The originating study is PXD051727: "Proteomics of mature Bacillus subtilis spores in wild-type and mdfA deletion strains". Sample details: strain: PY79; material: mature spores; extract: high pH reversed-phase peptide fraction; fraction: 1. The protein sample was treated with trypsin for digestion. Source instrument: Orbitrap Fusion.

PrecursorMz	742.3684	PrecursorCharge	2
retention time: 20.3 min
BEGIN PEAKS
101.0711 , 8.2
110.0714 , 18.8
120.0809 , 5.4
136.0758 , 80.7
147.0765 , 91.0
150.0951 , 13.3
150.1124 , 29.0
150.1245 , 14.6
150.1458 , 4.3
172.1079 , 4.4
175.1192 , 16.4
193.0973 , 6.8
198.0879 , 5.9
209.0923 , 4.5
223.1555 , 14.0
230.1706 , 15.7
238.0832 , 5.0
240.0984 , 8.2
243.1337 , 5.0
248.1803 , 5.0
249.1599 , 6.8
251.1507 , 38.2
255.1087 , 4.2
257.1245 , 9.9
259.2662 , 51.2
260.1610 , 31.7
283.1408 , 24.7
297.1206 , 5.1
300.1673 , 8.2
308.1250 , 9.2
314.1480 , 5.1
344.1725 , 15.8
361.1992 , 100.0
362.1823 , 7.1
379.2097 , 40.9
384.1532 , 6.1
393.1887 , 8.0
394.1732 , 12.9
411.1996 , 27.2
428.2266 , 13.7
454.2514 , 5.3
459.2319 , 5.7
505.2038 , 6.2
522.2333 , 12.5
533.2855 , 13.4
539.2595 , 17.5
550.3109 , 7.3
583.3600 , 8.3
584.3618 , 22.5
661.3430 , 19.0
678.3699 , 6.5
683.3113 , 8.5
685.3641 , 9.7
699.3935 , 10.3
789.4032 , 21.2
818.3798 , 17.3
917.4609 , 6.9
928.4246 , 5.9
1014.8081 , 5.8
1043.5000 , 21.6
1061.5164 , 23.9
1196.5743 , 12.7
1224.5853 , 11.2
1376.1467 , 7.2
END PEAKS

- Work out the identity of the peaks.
  147.0765: y1
260.1610: y2
251.1507: b2
379.2097: b3
533.2855: b5
661.3430: b6
789.4032: b7
917.4609: b8
459.2319: b8^2
1061.5164: b10
1224.5853: b11
243.1337: y2-NH3
361.1992: b3-H2O
362.1823: b3-NH3
1043.5000: b10-H2O
223.1555: a2
257.1245: internal QQ
283.1408: internal QPG
308.1250: internal SGY
314.1480: internal GQQ
411.1996: internal QPGQ
539.2595: internal PGQQQ
101.0711: imm Q
110.0714: imm H
136.0758: imm Y

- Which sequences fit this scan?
  1) HLQPGQQQSGYIQ 99%